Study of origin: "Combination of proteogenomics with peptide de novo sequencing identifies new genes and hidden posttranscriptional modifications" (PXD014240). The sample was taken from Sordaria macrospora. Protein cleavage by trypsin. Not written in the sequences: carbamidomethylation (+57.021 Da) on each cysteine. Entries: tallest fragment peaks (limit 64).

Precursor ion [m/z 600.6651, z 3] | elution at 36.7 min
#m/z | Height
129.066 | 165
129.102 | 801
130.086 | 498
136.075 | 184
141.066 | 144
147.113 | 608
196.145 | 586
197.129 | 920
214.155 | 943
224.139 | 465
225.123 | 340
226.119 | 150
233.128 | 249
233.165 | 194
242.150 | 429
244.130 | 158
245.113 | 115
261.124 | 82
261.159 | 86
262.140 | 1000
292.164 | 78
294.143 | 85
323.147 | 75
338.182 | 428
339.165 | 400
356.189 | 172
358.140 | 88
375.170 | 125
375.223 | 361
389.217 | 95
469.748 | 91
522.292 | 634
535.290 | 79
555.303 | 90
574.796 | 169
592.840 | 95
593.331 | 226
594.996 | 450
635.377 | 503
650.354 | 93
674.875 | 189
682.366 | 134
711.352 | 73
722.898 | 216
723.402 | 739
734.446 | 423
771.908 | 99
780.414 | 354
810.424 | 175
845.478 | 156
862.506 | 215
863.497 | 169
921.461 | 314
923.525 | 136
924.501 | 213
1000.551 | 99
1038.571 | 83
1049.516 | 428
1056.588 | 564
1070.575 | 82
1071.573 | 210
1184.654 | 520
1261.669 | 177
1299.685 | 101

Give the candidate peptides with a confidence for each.
QLNPYKGHQVLFIDK
Reliability: very high

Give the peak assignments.
129.10  y1-H2O
130.09  y1-NH3
136.08  Y immonium
147.11  y1
214.16  a2
224.14  b2-H2O
225.12  b2-NH3
233.13  int. PY-CO
233.17  int. LF-CO
242.15  b2
244.13  y2-H2O
245.11  y2-NH3
261.12  int. PY
261.16  int. LF
262.14  y2
292.16  int. YK
323.15  int. GHQ
338.18  b3-H2O
339.17  b3-NH3
356.19  b3
375.17  int. NPY
375.22  y3
389.22  int. PYK
469.75  b8²⁺
522.29  y4
574.80  b10-NH3²⁺
592.84  y10²⁺
595.00  precursor-NH3³⁺
635.38  y5
722.90  y12²⁺
734.45  y6
845.48  y7-NH3
862.51  y7
921.46  b8-NH3
1038.57  y9-H2O
1049.52  b9-NH3
1056.59  y9
1261.67  b11-NH3